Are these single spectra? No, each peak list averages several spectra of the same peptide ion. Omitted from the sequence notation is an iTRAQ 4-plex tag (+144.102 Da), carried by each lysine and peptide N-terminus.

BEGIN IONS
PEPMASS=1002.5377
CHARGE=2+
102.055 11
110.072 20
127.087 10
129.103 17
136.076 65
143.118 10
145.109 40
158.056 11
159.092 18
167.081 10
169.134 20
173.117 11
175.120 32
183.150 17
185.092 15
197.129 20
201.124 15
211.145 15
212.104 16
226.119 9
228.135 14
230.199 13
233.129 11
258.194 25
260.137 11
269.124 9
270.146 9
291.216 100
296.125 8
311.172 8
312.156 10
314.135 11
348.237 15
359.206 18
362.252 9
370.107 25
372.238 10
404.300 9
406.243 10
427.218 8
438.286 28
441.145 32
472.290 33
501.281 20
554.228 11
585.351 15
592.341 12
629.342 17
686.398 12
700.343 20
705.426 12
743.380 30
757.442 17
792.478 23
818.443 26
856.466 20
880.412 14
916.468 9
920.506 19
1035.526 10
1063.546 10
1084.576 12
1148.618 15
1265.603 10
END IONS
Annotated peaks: 291.216: y1, 438.286: y2, 585.351: y3, 686.398: y4, 757.442: y5, 920.506: y6, 1035.526: y7, 1148.618: y8, 258.194: b1, 372.238: b2, 501.281: b3, 629.342: b4, 743.380: b5, 856.466: b6, 1084.576: b8, 230.199: a1, 102.055: imm E, 136.076: imm Y, 145.109: cleaved tag
Best candidate: LNEQNILDYATFFK
ID confidence: very strong, 99%
Modifications: only the fixed ones | Elemental formula: C88[13C]6H142N20[15N]2O26 | Bond coverage: 13 of 13 | Order taken from the database: none

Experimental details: The sample under study is from Plasmodium falciparum. The fragments were produced by HCD.